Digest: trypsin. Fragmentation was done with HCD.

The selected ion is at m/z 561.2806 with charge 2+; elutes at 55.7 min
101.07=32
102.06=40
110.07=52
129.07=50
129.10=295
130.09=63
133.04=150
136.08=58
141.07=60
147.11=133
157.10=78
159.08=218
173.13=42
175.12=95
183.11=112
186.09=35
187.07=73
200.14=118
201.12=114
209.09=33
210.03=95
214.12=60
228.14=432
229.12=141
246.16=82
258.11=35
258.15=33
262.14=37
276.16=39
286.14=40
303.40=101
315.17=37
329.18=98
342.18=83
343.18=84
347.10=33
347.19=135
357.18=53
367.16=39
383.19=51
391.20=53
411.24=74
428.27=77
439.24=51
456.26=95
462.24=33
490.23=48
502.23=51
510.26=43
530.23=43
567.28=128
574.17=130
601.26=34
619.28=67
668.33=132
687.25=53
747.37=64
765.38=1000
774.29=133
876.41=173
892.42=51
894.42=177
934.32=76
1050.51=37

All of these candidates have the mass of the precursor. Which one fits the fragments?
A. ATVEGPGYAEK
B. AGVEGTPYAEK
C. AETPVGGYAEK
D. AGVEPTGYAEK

D, that is, AGVEPTGYAEK. Matched ions (b and y): 6 for A, 11 for B, 6 for C and 13 for D.

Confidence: 0.99
Annotated peaks:
ion	m/z
a2	101.07
immonium E	102.06
b2	129.07
y1-H2O	129.10
y1-NH3	130.09
immonium Y	136.08
internal TG-H2O	141.07
y1	147.11
internal GV	157.10
internal TG	159.08
a3	200.14
internal VE-CO	201.12
b3	228.14
internal VE	229.12
y2-H2O	258.15
y2	276.16
internal GVE	286.14
y3-H2O	329.18
y3	347.19
b4	357.18
y7++	383.19
internal PTGYA	490.23
y4	510.26
y5	567.28
internal PTGYAE	619.28
y6	668.33
y7-H2O	747.37
y7	765.38
y8-H2O	876.41
y8	894.42
y10	1050.51